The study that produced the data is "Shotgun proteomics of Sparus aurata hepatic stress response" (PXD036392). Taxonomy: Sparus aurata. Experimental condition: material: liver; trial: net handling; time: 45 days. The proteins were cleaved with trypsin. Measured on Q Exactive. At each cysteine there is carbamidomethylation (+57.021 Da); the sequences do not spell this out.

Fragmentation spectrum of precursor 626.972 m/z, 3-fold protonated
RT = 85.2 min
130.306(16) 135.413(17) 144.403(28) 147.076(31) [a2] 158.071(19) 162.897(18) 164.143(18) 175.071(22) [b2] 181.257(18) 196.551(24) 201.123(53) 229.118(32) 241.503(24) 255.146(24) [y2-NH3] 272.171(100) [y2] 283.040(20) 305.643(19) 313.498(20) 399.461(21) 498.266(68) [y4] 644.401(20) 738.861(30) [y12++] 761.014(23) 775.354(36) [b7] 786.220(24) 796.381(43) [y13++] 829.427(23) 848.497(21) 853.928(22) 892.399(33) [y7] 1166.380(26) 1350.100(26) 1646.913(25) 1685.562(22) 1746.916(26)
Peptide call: SSLDTDRLVSCFPEPR
P(correct): 90%
Theoretical neutral mass: 1877.8942 Da
Matched intensity: 39%
Bond coverage: 7 of 15
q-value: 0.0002